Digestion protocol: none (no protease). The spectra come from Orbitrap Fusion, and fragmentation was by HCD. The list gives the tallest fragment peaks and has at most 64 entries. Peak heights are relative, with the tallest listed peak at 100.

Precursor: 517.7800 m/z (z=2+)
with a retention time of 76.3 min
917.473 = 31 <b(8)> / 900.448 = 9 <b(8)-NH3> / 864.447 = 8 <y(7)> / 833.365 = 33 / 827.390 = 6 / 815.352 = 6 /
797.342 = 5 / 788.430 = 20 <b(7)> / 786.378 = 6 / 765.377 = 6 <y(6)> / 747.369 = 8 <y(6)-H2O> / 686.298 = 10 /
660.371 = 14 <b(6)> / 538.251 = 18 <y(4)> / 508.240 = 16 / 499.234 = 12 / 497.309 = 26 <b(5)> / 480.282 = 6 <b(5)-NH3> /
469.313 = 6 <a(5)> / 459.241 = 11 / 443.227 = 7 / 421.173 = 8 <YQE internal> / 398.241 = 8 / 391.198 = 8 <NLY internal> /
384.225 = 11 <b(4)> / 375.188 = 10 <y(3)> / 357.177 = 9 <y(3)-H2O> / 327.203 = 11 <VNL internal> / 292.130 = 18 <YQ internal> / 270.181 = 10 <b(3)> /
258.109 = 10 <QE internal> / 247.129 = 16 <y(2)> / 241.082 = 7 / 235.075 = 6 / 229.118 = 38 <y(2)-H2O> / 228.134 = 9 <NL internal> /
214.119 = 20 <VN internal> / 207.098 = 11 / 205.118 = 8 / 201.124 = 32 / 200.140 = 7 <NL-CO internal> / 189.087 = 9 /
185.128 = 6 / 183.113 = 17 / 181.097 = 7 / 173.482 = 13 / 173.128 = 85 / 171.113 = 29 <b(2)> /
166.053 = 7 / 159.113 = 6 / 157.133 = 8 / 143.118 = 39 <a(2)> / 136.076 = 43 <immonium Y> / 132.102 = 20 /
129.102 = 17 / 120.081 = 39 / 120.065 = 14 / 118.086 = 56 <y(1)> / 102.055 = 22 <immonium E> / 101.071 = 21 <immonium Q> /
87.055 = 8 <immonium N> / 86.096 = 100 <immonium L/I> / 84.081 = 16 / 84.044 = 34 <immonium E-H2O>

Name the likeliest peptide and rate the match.
AVVNLYQEV
Confidence: very strong